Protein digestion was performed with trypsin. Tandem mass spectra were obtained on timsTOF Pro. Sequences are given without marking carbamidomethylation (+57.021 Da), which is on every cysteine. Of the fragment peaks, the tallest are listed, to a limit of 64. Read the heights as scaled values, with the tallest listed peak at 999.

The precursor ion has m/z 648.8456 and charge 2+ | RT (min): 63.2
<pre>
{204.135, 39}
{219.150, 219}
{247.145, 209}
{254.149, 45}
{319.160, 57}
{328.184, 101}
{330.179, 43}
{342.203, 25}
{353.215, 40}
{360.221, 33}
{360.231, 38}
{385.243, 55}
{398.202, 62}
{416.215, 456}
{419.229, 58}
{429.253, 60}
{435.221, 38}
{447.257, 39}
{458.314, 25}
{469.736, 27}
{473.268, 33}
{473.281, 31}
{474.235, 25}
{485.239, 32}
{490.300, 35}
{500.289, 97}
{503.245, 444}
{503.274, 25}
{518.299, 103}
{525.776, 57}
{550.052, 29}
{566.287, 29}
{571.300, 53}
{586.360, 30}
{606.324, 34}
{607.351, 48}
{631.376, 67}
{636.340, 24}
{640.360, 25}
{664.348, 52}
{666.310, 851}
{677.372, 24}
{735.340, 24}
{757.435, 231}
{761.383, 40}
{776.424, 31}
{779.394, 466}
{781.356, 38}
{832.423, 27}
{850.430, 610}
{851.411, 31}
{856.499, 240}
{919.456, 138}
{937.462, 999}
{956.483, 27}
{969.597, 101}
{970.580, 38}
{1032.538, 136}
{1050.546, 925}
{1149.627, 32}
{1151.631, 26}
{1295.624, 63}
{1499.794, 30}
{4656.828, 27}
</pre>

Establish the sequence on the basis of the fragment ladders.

The precursor, m/z 648.8456 with charge state 2+, has neutral mass 1295.677 Da.

y ladder from the C-terminus, baseline water + proton = 19.018:
y2 204.135: +185.117 = possibly G + K (order not shown)
y3 319.160: +115.025 = D
y4 416.215: +97.055 = P
y5 503.245: +87.030 = S
y6 666.310: +163.065 = Y
y7 779.394: +113.084 = L/I
y8 850.430: +71.036 = A
y9 937.462: +87.032 = S
y10 1050.546: +113.084 = L/I
y11 1149.627: +99.081 = V
Last y -> MH+ (whole peptide): 147.06 = F

Start at 1.007 (a proton) and follow the b series from the N-terminus:
b2 247.145: +246.138 = possibly F + V (order not shown)
b3 360.231: +113.086 = L/I
b4 447.257: +87.026 = S
b5 518.299: +71.042 = A
b6 631.376: +113.077 = L/I

Result: FVLSALYSPD[185.117 Da], incomplete where a mass is shown. L = Leu or Ile.

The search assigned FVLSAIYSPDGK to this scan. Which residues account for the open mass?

GK accounts for the 185.117 gap (calc. 185.116).
Peptide mass: 1295.676 Da (calculated).

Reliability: firm, 99%
Explained peaks:
ion	m/z
y2	204.135
a2	219.150
b2	247.145
y3	319.160
b3	360.231
internal LSAI	385.243
y4-H2O	398.202
y4	416.215
b4-H2O	429.253
internal SAIY	435.221
b4	447.257
y5-H2O	485.239
a5	490.300
b5-H2O	500.289
y5	503.245
b5	518.299
y10^2+	525.776
b6	631.376
y6	666.310
y7-H2O	761.383
b7-H2O	776.424
y7	779.394
y8-H2O	832.423
y8	850.430
y9-H2O	919.456
y9	937.462
y10-H2O	1032.538
y10	1050.546
y11	1149.627